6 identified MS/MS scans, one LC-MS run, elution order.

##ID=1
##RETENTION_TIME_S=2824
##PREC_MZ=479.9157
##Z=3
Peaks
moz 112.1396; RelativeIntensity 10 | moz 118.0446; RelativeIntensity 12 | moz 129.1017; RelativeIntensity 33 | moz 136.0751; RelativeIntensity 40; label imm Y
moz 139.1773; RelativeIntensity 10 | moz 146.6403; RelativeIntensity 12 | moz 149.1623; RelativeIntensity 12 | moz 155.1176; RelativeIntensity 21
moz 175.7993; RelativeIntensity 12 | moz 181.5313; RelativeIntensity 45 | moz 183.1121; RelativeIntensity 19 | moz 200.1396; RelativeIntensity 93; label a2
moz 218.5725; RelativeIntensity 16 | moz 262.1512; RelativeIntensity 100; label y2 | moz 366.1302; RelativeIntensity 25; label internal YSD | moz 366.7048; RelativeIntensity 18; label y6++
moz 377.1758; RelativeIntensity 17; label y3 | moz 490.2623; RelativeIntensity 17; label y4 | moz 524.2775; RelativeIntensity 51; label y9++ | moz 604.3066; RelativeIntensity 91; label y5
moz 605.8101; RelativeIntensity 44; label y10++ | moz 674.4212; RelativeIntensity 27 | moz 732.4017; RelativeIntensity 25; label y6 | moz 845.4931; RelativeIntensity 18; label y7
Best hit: NLYSDLKNLDSR
Reliability: 0.99
Also possible: none close

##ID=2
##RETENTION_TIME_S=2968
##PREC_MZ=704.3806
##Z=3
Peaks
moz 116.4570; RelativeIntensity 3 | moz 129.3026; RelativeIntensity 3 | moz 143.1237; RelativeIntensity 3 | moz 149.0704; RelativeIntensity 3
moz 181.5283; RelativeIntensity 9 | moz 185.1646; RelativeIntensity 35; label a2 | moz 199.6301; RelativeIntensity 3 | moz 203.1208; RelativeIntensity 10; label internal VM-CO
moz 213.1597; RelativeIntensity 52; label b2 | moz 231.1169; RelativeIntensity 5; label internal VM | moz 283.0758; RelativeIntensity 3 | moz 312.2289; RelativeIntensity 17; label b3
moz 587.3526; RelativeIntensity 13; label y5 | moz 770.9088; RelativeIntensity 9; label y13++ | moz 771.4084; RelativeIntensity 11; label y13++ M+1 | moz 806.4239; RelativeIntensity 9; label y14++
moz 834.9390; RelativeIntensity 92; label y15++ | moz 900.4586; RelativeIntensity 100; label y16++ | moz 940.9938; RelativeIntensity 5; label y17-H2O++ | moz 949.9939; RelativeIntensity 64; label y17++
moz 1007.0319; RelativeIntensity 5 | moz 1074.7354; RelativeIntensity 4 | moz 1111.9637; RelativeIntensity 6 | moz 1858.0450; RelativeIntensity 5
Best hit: VLVMGATNRPQELDEAVLR
Reliability: 0.90
Also possible: none close

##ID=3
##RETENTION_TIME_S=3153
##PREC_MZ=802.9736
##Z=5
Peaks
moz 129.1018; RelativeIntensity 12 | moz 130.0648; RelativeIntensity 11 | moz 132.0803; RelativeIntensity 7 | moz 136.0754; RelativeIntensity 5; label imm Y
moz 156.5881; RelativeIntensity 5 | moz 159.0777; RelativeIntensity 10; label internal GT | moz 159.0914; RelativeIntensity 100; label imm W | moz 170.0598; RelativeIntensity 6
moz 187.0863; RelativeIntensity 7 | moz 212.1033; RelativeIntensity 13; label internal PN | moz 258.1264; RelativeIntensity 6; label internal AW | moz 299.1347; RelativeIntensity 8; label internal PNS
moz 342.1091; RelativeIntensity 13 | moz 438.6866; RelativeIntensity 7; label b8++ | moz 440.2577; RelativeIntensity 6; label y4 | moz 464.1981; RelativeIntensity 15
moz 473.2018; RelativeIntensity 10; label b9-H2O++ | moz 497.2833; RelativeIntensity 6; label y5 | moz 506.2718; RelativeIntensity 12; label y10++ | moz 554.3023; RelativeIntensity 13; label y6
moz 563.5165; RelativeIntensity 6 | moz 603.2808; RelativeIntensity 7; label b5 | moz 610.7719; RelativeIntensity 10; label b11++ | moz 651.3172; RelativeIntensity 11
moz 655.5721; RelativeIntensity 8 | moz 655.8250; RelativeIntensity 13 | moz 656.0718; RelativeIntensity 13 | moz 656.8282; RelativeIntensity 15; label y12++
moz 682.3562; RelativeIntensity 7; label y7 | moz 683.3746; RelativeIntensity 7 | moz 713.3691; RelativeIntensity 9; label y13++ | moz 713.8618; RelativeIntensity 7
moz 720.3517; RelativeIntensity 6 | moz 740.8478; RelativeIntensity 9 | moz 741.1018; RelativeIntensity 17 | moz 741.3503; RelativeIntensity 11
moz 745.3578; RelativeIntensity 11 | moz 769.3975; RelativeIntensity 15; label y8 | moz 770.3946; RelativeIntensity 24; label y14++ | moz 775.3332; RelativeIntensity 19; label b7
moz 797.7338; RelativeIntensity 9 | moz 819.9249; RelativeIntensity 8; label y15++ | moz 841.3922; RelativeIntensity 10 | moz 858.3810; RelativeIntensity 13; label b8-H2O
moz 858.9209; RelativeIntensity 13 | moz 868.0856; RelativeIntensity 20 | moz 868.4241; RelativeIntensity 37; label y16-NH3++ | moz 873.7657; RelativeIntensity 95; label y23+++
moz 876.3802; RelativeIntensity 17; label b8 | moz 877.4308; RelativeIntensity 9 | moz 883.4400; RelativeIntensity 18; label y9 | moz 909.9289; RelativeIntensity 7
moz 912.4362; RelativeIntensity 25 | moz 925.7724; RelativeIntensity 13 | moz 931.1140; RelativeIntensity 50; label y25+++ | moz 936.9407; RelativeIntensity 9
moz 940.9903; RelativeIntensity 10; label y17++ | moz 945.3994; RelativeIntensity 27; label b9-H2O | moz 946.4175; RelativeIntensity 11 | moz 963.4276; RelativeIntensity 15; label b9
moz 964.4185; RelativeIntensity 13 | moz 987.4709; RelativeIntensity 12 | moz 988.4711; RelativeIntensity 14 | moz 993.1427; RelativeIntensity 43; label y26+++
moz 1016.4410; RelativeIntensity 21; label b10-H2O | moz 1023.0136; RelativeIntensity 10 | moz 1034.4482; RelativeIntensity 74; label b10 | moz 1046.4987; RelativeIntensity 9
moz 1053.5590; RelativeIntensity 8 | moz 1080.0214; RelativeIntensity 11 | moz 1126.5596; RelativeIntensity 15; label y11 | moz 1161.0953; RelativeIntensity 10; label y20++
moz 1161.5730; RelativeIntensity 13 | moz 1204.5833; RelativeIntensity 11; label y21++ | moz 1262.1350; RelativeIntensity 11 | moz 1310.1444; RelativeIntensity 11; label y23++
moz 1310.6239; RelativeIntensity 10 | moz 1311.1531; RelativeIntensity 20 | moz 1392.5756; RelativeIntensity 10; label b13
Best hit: KMDIDDGTSAWGDPNSYNYKNVNLWDKNSQGGPAPR
Reliability: 0.99
Also possible: none close

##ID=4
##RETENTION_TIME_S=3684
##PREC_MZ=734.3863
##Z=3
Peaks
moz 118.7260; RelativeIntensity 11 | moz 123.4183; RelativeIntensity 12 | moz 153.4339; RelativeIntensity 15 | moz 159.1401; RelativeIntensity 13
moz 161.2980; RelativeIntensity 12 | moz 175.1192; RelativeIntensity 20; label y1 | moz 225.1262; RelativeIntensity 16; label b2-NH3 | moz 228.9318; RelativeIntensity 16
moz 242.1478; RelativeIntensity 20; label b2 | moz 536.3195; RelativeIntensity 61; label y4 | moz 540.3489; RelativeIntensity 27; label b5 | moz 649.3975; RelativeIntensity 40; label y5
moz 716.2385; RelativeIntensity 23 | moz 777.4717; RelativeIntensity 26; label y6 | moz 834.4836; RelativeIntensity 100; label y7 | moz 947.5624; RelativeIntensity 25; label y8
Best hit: LQKGLPEEDEDLGQIFTIR
Reliability: 0.90
Also possible: none close

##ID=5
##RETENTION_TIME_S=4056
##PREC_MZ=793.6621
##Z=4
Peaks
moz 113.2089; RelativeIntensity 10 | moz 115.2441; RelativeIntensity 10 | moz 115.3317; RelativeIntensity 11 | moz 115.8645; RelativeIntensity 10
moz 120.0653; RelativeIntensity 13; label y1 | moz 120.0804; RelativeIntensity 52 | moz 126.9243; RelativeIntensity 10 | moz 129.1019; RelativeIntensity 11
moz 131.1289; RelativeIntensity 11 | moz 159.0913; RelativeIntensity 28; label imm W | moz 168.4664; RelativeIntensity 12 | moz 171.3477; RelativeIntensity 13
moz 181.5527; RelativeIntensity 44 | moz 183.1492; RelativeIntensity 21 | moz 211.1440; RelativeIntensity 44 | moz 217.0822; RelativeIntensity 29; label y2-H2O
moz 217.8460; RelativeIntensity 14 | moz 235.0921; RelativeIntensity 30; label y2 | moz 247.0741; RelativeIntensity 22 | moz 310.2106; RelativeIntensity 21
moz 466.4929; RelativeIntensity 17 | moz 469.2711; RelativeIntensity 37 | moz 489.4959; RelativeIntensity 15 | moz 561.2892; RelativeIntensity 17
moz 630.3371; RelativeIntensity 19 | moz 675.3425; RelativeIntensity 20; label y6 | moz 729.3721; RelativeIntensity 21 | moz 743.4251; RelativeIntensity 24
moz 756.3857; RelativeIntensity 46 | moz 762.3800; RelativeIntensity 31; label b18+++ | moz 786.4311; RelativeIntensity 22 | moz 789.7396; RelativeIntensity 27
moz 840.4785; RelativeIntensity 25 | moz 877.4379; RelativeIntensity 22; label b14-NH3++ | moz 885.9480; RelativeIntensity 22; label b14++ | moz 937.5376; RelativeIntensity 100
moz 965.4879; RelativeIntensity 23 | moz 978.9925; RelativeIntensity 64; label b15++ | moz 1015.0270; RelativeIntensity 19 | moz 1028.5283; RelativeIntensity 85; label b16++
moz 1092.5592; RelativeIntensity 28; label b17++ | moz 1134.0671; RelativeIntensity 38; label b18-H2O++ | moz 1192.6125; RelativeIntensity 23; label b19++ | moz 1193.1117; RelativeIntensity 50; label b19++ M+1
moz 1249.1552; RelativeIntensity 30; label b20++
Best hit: KNLRESQQLRWDESWVQTVLPLVMDT
Reliability: 0.90
Also possible: none close

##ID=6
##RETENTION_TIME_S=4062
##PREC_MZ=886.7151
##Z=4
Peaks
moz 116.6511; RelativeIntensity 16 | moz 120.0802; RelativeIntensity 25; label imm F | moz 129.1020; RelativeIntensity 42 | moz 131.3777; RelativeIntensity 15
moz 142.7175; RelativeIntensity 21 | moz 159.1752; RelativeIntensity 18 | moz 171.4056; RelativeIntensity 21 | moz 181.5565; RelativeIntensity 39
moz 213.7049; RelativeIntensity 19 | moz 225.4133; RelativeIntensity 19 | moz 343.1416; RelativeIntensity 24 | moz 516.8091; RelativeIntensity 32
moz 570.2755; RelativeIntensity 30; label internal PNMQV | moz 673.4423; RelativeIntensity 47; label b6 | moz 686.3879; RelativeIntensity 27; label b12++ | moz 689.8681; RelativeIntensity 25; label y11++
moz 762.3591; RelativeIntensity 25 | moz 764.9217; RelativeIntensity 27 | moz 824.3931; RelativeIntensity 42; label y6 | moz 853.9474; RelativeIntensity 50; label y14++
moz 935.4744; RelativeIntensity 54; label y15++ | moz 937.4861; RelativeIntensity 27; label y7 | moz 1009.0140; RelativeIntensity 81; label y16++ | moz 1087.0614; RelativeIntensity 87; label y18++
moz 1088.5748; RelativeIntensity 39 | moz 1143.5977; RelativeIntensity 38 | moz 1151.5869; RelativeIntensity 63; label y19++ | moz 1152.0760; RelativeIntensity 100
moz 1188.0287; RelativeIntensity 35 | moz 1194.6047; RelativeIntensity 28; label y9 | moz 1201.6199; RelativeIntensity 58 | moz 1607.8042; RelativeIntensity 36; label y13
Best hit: IKKGFVPNMQVEGVFYVNDALEKLMFEELR
Reliability: 0.90
Also possible: none close

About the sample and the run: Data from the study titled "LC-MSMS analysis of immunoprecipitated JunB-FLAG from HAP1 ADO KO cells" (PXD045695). The sample originates from Homo sapiens. Conditions of this sample: strain: HAP1; material: cells; genotype: ADO knockout, transfected with JUNB-FLAG plasmid; health: chronic myelogenous leukemia derived cell line; treatment: non-targeting control siRNA; dose: 25 nM siRNA; medium: IMDM; extract: JUNB-FLAG immunoprecipitation (Flag-Trap), Arg-C digest. Note that the data were acquired on Orbitrap Eclipse with HCD fragmentation.